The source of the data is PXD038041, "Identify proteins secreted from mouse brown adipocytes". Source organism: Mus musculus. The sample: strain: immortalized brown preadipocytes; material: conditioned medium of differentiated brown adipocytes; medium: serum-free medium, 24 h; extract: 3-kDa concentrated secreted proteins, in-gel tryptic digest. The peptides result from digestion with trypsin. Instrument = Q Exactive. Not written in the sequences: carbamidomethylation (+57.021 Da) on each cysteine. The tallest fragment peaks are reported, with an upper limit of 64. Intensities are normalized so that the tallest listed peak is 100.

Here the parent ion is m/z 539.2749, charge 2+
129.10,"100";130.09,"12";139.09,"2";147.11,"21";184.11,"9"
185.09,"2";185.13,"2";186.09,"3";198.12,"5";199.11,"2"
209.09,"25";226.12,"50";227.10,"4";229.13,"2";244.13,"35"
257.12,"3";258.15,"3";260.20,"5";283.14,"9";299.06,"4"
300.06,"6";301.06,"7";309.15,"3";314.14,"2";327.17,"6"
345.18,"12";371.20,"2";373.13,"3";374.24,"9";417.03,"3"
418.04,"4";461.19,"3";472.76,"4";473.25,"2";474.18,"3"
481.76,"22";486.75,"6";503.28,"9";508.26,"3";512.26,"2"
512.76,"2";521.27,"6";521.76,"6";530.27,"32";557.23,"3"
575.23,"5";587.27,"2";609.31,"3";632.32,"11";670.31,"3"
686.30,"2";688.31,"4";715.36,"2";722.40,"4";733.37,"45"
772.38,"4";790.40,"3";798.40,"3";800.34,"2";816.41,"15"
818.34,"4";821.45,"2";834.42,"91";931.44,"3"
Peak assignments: 147.11 = y1 +K; 260.20 = y2 +I; 374.24 = y3 +N; 503.28 = y4 +E; 632.32 = y5 +E; 733.37 = y6 +T; 834.42 = y7 +T; 481.76 = y8^2+ +K; 244.13 = b2 +DK; 345.18 = b3 +T; 931.44 = b8; 129.10 = y1-18; 130.09 = y1-17; 715.36 = y6-18; 816.41 = y7-18; 472.76 = y8-18^2+; 473.25 = y8-17^2+; 226.12 = b2-18; 227.10 = b2-17; 327.17 = b3-18; 686.30 = b6-18; 800.34 = b7-18; 530.27 = precursor-18^2+; 373.13 = internal EEN; 461.19 = internal TTEE; 474.18 = internal TEEN
Possible sequences:
1. DKTTEENIK (near certain)
Formula: C44H76N12O19; Calculated mass: 1076.5350 Da; Matched intensity: 76%; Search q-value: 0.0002; From protein: Hsc70-interacting protein (St13, Q99L47); Position in protein: 61-69; Taxon: Mus musculus; Observed mass: 1076.535 Da; Stretches of unproven order: none